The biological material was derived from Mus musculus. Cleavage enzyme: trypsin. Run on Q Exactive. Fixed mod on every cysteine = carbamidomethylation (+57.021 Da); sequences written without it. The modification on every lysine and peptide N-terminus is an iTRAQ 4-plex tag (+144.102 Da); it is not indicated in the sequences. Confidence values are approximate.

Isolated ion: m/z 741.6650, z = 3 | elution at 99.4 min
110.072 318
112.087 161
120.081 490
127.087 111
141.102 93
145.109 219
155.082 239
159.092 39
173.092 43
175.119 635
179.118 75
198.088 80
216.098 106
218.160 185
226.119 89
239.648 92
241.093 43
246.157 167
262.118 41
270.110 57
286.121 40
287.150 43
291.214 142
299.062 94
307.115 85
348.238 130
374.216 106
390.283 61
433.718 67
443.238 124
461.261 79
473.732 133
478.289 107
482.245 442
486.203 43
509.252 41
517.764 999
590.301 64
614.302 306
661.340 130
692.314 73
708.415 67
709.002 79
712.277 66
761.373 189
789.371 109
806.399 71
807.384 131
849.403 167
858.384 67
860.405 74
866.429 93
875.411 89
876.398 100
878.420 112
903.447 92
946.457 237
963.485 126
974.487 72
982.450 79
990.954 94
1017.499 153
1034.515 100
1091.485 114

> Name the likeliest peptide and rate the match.
TQS(ph)GNFNTDAPGMAEFRR
Probability: 99%

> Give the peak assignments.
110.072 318 ?
112.087 161 R-NH3 immonium
120.081 490 F immonium
127.087 111 internal PG-CO
141.102 93 ?
145.109 219 whole tag
155.082 239 internal PG
159.092 39 ?
173.092 43 ?
175.119 635 y1
179.118 75 ?
198.088 80 internal NT-H2O
216.098 106 internal NT
218.160 185 a1
226.119 89 internal APG
239.648 92 y3++
241.093 43 ?
246.157 167 b1
262.118 41 internal NF
270.110 57 ?
286.121 40 internal PGM
287.150 43 ?
291.214 142 ?
299.062 94 ?
307.115 85 ?
348.238 130 ?
374.216 106 b2
390.283 61 ?
433.718 67 y7++
443.238 124 b3-H3PO4
461.261 79 y3-NH3
473.732 133 y8-NH3++
478.289 107 y3
482.245 442 y8++
486.203 43 internal PGMAE
509.252 41 y9-NH3++
517.764 999 y9++
590.301 64 y4-NH3
614.302 306 b5-H3PO4
661.340 130 y5-NH3
692.314 73 ?
708.415 67 ?
709.002 79 prec-H3PO4+++
712.277 66 b5
761.373 189 b6-H3PO4
789.371 109 ?
806.399 71 ?
807.384 131 ?
849.403 167 y7-NH3
858.384 67 ?
860.405 74 ?
866.429 93 y7
875.411 89 b7-H3PO4
876.398 100 y16-H3PO4++
878.420 112 ?
903.447 92 ?
946.457 237 y8-NH3
963.485 126 y8
974.487 72 ?
982.450 79 ?
990.954 94 ?
1017.499 153 y9-NH3
1034.515 100 y9
1091.485 114 b9-H3PO4

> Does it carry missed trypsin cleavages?
Yes, 1; the enzyme did not cut after R17.

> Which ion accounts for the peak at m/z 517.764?
At m/z 517.764: y9++, corresponding to the last 9 residues (APGMAEFRR), charge 2+.

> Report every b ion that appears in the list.
b1, b2 and b5.

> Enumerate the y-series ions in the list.
y1, y3, y7, y8 and y9.